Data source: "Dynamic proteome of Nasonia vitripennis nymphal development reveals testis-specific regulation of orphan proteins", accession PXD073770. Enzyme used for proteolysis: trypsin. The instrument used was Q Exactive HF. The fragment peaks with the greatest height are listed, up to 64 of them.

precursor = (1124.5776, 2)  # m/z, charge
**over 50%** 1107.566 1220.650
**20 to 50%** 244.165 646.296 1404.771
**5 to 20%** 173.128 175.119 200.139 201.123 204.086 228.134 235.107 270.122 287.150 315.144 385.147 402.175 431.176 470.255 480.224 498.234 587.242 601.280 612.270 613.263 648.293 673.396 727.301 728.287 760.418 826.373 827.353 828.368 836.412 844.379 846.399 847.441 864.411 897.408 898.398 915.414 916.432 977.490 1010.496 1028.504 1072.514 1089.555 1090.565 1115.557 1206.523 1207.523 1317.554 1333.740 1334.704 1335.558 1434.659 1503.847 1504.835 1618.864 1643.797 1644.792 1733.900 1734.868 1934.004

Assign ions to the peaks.
| m/z | ion |
|---|---|
| 244.165 | y2 |
| 673.396 | y7 |
| 760.418 | y8 |
| 847.441 | y9 |
| 1107.566 | y11 |
| 1220.650 | y12 |
| 1333.740 | y13 |
| 1404.771 | y14 |
| 1503.847 | y15 |
| 1618.864 | y16 |
| 1733.900 | y17 |
| 1934.004 | y19 |
| 315.144 | b2 |
| 402.175 | b3 |
| 844.379 | b7 |
| 915.414 | b8 |
| 1028.504 | b9 |
| 1089.555 | y11-H2O |
| 385.147 | b3-NH3 |
| 498.234 | b4-NH3 |
| 612.270 | b5-H2O |
| 613.263 | b5-NH3 |
| 727.301 | b6-H2O |
| 728.287 | b6-NH3 |
| 826.373 | b7-H2O |
| 827.353 | b7-NH3 |
| 897.408 | b8-H2O |
| 898.398 | b8-NH3 |
| 287.150 | a2 |
| 1115.557 | precursor-H2O++ |
| 173.128 | internal-SL-CO |
| 201.123 | internal-SL |
| 431.176 | internal-SLDD |
| 1090.565 | y11-H2O isotope |

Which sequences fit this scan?
QWSLDDVAILPYSSGTTGLPK [99%]